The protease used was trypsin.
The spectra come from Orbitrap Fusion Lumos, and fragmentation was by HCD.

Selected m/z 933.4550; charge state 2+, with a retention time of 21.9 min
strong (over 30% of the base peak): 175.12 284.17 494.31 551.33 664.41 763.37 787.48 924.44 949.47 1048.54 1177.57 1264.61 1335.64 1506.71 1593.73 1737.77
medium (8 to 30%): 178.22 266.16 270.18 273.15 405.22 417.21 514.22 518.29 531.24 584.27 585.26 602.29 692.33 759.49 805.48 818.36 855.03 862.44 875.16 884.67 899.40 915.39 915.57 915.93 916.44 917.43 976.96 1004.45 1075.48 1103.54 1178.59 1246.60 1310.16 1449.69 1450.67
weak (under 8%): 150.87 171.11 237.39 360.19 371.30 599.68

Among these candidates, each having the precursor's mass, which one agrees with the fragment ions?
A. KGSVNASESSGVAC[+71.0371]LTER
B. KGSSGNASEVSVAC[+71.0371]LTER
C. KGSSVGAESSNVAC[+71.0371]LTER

Choose B, KGSSGNASEVSVAC[+71.0371]LTER. A count of matched b and y ions gives 10 for A, 21 for B and 12 for C.

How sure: 0.90
Ions assigned:
y11: 1264.61
y8: 949.47
prec-H2O++: 924.44
y9: 1048.54
y12: 1335.64
y14: 1506.71
y17: 1737.77
y1: 175.12
y6: 763.37
y10: 1177.57
y15: 1593.73
y5: 692.33
b10: 917.43
y13: 1449.69
b9: 818.36
y4: 518.29
y7: 862.44
b11: 1004.45
b7-NH3: 585.26
b7: 602.29
b12: 1103.54
b10-H2O: 899.40
b3: 273.15
b6-NH3: 514.22
y11-H2O: 1246.60
b7-H2O: 584.27
b5: 417.21
b4: 360.19
internal VA: 171.11